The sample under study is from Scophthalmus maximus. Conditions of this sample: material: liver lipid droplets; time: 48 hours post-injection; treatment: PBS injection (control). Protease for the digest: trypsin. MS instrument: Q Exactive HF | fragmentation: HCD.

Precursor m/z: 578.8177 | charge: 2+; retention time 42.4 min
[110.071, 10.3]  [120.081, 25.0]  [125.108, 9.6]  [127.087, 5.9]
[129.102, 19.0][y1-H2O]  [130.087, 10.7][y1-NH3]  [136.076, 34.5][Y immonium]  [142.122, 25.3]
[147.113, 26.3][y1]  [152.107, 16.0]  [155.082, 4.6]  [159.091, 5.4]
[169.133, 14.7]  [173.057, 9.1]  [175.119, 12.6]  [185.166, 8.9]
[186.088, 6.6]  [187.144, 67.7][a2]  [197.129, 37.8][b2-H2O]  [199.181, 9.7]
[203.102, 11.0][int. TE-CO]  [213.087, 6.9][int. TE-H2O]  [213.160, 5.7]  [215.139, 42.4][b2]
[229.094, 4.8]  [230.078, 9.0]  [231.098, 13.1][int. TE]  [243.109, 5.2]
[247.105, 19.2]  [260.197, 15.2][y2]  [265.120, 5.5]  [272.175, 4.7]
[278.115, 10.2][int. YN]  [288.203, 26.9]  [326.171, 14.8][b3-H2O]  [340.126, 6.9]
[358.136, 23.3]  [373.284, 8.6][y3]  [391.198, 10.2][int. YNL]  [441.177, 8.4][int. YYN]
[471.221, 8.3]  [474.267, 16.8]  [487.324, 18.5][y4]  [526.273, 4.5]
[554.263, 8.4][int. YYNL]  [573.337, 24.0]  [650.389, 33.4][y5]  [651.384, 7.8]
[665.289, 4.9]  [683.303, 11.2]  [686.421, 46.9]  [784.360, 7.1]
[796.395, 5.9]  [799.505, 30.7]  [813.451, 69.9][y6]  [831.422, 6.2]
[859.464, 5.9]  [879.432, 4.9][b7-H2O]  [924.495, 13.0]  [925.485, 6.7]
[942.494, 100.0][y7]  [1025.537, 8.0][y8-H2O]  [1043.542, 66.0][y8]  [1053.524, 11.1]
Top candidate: LTEYYNLLK
Confidence: 99%
Formula: C55H85N11O16; Precursor mass error: +2.8 ppm; Bond coverage: 8 of 8; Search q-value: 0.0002; Observed mass: 1155.621 Da